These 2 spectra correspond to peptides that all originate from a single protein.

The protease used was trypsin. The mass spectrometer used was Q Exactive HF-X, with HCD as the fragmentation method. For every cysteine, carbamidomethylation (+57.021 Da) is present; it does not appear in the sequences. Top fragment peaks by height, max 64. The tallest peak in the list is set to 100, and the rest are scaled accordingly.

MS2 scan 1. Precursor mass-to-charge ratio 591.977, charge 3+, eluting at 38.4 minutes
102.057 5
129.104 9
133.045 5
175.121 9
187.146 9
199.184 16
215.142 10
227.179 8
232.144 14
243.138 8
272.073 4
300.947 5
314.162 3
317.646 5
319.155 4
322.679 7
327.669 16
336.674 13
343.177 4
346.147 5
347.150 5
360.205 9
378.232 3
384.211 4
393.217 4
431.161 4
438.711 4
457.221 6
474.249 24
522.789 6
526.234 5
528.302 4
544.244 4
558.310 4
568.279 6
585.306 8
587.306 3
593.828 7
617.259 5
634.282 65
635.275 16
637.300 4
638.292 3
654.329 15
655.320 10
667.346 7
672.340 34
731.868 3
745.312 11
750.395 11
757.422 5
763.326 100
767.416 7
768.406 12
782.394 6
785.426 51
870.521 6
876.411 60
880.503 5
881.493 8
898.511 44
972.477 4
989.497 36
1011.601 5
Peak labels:
y1 +R	175.121
y2 +G	232.144
y3 +Q	360.205
y4 +N	474.249
y5 +C	634.282
y5++	317.646
y6 +E	763.326
y7 +I	876.411
y7++	438.711
y8 +L	989.497
b5	585.306
b6 +S	672.340
b6++	336.674
b7 +I	785.426
b7++	393.217
b8 +L	898.511
b9 +I	1011.601
y3-NH3	343.177
y4-NH3	457.221
y5-NH3	617.259
y6-H2O	745.312
y8-NH3	972.477
b5-NH3	568.279
b6-H2O	654.329
b6-NH3	655.320
b6-H2O++	327.669
b7-H2O	767.416
b7-NH3	768.406
b7-H2O++	384.211
b8-H2O	880.503
b8-NH3	881.493
a8	870.521
int(IL-CO)	199.184
int(IE-CO)	215.142
int(IL)	227.179
int(IE)	243.138
int(DNNS)	431.161
imm E	102.057
imm C(cam)	133.045
ID: KIDNNSILIECNQGR (prob. 99%)

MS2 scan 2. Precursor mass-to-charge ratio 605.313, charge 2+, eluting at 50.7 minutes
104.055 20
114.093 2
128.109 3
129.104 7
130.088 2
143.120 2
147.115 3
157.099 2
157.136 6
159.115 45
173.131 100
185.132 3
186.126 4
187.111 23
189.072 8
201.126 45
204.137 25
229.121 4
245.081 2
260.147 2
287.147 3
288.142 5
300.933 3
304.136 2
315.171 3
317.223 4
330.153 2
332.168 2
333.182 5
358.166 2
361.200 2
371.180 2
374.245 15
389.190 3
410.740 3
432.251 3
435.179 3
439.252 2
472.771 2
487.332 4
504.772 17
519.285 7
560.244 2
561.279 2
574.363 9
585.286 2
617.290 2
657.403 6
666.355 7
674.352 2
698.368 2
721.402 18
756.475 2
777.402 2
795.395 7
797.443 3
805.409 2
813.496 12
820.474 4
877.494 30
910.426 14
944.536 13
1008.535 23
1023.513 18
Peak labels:
y1 +K	147.115
y2 +G	204.137
y3 +E	333.182
y4 +V	432.251
y5 +S	519.285
y5++	260.147
y6 +F	666.355
y7 +E	795.395
y8 +D	910.426
y9 +L	1023.513
b2 +SV	187.111
y1-H2O	129.104
y1-NH3	130.088
y2-H2O	186.126
y3-H2O	315.171
a2	159.115
int(LDE)	358.166
ID: SVLDEFSVEGK (prob. 99%)
Probable co-eluting peptide: SIMGVM(+15.99)SLGIGK, 2+, precursor 604.83. Ions: b2 201.126, y3 317.223, b3 332.168, y4 374.245, b4 389.190, y5 487.332, y6 574.363, y7 721.402, y8 820.474, y9 877.494, y10 1008.535

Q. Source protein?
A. Glycosyl transferase family 1 domain-containing protein (CNY62_04685, A0A1D2LXV5, Brochothrix thermosphacta).

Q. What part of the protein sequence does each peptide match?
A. KIDNNSILIECNQGR (28-42), SVLDEFSVEGK (832-842).

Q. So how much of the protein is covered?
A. Sequence coverage: 26/891 residues, 3%.